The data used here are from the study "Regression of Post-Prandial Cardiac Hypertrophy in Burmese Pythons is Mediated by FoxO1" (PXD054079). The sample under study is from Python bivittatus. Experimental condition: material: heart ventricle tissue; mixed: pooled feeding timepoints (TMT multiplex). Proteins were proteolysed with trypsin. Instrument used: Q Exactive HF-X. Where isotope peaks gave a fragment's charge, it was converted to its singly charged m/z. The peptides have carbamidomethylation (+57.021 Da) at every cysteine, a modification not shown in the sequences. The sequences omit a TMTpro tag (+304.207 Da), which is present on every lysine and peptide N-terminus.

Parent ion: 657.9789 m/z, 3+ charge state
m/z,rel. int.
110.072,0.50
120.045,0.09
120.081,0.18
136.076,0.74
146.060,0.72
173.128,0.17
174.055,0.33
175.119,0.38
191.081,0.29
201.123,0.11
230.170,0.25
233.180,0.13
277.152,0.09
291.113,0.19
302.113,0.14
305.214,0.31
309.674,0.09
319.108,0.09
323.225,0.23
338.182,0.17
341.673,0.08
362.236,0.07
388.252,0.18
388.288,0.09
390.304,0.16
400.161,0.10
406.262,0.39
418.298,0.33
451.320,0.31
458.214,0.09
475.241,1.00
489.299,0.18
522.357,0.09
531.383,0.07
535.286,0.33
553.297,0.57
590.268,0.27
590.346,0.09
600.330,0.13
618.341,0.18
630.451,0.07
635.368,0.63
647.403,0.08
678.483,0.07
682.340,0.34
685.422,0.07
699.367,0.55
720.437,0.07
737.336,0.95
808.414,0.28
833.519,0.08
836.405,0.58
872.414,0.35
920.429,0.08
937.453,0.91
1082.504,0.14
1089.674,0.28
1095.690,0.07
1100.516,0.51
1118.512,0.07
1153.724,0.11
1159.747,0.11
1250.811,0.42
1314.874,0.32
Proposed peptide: TM[Oxidation]EW[Trp->Kynurenin]YTVFDHYR (0.90)
Modified residues: oxidation on M2 and oxidation to kynurenine on W4
Theoretical neutral mass: 1970.9157 Da
Mass error: -0.4 ppm
Explained intensity: 58%
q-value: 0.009
Organism: Python bivittatus
Residues the ladder does not order: none
Marked peaks: imm H (110.072), imm F (120.081), imm Y (136.076), TV-CO internal (173.128), y(1) (175.119), TV internal (201.123), whole tag (305.214), y(2) (338.182), FDH internal (400.161), b(1) (406.262), y(3)-NH3 (458.214), y(3) (475.241), b(2)-CH4SO (489.299), b(2)-H2O (535.286), b(2) (553.297), y(4) (590.268), b(3)-CH4SO (618.341), b(3) (682.340), y(5) (737.336), b(4)-CH4SO (808.414), y(6) (836.405), b(4) (872.414), y(7)-NH3 (920.429), y(7) (937.453), y(8)-H2O (1082.504), y(8) (1100.516), b(6)-H2O (1118.512)